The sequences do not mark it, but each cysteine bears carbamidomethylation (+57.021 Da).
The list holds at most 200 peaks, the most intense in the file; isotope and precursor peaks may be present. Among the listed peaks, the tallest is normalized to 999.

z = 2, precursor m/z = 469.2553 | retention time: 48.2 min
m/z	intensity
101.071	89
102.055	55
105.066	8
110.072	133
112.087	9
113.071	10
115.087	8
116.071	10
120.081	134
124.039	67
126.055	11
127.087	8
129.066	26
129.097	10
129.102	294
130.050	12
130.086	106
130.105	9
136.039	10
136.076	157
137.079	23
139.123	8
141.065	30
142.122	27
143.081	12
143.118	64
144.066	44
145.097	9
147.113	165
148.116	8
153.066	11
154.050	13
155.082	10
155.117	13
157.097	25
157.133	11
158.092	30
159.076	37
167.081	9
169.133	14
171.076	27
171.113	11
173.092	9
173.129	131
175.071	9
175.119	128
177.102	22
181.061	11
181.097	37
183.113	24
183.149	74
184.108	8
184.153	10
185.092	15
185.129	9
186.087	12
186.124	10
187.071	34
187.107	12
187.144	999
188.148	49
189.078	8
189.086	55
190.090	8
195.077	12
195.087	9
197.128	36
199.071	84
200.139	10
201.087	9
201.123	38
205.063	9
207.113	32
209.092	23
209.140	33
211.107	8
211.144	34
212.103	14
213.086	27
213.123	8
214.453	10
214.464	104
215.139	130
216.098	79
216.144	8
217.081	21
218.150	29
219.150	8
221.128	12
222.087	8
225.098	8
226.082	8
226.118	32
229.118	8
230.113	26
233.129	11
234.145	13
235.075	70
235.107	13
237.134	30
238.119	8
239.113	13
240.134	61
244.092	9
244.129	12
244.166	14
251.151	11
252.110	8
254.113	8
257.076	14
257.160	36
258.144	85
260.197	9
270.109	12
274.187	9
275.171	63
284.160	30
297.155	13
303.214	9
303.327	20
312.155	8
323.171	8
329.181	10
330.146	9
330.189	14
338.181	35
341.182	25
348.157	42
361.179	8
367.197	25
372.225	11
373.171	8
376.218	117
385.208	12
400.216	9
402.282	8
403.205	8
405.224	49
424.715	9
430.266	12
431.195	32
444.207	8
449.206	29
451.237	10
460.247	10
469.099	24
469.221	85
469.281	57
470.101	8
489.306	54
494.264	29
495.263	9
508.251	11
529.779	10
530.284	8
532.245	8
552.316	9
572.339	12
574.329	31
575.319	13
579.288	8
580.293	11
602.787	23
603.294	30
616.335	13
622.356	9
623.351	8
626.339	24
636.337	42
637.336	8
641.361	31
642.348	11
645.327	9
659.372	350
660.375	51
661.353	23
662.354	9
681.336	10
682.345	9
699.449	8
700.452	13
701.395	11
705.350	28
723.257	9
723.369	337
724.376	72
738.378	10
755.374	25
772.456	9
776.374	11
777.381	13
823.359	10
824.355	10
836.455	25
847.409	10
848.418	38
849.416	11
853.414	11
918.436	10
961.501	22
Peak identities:
147.113,y1
275.171,y2
376.218,y3
489.306,y4
636.337,y5
723.369,y6
836.455,y7
215.139,b2
449.206,b4
129.102,y1-18
130.086,y1-17
257.160,y2-18
258.144,y2-17
572.339,y5-64
659.372,y6-64
772.456,y7-64
197.128,b2-18
284.160,b3-18
385.208,b4-64
431.195,b4-18
645.327,b6-18
187.144,a2
460.247,precursor-18^2+
330.146,internal LSM[+15.9949]-18
348.157,internal LSM[+15.9949]
101.071,imm. Q
130.105,y1-18 isotope
148.116,y1 isotope
188.148,a2 isotope
216.144,b2 isotope
637.336,y5 isotope
660.375,y6-64 isotope
724.376,y6 isotope
Candidate: TLSM[+15.9949]LTQK
Certainty: confident, 99%
Mods: oxidation on M4 | Molecular formula: C39H72N10O14S | Theoretical neutral mass: 936.4950 Da | Observed mass: 936.496 Da

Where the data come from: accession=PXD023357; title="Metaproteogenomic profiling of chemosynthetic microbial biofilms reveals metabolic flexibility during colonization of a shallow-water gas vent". Sample details: organism: microbial mat metagenome (Epsilon- and Gammaproteobacteria); material: filamentous microbial biofilm; setting: shallow-water marine gas vent, about 3 m depth; extract: total protein, Laemmli buffer and urea, in-gel trypsin digest; method: label-free nanoLC-MS/MS, C18, Q Exactive HF, data-dependent acquisition. Peptides were generated by digestion with trypsin.